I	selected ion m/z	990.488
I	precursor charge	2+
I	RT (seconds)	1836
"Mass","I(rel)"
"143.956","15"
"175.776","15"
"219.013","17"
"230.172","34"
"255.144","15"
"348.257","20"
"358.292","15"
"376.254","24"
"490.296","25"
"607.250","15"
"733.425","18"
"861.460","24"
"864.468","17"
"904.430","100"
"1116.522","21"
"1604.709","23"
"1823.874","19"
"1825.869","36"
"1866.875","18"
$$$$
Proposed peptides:
1) [TMTpro]-AGGVSGMPDVC[Carbamidomethyl]SQTGPR (prob. 0.90)
PTMs: a TMTpro tag on the N-terminus and carbamidomethylation on C11
Chemical formula: C74[13C]7H135N23[15N]2O28S2
Monoisotopic mass: 1978.9525 Da
Explained intensity: 56%
From protein: Aspartate beta-hydroxylase domain-containing protein 1 (Asphd1, Q2TA57)
Location: 85-101
Order taken from the database: V4-G6, P8-D9, V10-R17
Labelled peaks: y2-NH3+ = 255.144 | a1+ = 348.257 | b1+ = 376.254 | b3+ = 490.296 | b6+ = 733.425 | b7+ = 864.468 | y8+ = 904.430 | y10+ = 1116.522 | y16+ = 1604.709

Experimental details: Taxon: Mus musculus. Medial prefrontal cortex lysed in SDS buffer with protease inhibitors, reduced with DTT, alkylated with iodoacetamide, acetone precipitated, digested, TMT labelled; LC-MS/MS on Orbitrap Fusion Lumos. enzyme=trypsin. Measured on Orbitrap Fusion Lumos.